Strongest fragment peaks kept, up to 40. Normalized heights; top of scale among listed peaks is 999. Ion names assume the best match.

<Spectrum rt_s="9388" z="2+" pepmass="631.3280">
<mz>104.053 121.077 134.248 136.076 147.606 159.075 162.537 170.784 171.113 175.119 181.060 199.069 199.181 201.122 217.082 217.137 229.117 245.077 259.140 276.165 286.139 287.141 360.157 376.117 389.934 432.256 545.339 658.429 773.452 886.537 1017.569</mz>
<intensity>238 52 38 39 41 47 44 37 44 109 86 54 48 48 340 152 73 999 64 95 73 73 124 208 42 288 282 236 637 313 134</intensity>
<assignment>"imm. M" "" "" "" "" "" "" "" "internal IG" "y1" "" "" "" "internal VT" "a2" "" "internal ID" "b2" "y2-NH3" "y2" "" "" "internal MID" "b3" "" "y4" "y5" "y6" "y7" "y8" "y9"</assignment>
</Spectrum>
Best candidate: DEMIDIIGVTR, 0.99
Elemental formula: C53H92N14O19S
Theoretical neutral mass: 1260.6384 Da
Intensity explained: 84%
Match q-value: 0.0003
Observed mass: 1260.641 Da
Order taken from the database: D1-E2, G8-V9

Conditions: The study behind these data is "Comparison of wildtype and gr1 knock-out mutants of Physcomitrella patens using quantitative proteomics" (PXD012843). The sample is from Physcomitrium patens. Recorded for this sample: material: protonema; treatment: high light; time: 1 h; mixed genotypes: wild type background (plastid roGFP2 sensor line) and gr1 knockout. The digesting enzyme was trypsin. These are HCD spectra acquired on Q Exactive.